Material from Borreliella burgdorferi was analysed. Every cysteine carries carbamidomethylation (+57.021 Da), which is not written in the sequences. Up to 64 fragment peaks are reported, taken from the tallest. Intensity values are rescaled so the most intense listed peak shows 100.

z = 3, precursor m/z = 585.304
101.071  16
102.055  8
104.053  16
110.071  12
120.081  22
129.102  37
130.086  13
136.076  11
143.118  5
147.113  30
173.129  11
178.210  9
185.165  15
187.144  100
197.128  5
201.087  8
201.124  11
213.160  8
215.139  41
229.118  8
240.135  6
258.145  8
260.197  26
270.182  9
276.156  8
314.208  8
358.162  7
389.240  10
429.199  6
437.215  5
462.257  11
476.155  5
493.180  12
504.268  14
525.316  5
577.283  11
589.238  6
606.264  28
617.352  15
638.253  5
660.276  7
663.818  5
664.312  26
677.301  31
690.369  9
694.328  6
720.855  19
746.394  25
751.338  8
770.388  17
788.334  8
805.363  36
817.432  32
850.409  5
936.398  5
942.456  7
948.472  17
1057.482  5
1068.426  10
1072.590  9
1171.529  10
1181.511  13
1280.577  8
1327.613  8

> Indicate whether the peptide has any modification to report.
Yes, it bears deamidation on N12.

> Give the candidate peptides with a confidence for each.
TIVLGVNDHDIN[+0.9840]SDLK
Conf.: 0.99
Alternative assignments: none close

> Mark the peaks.
y1 (147.11) | y2 (260.20) | y4 (462.26) | y5 (577.28) | y6 (690.37) | y8 (942.46) | y9 (1057.48) | y10 (1171.53) | y12 (1327.61) | y12(2+) (664.31) | y13(2+) (720.86) | y14(2+) (770.39) | b2 (215.14) | b3 (314.21) | y1-18 (129.10) | y1-17 (130.09) | b2-18 (197.13) | a2 (187.14) | internal-IV-28 (185.17) | internal-DI-28 (201.12) | internal-IV (213.16) | internal-DI (229.12) | internal-VLG (270.18) | H immonium (110.07)

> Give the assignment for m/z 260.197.
The m/z 260.197 peak is y2, meaning the last 2 residues (LK), charge 1+.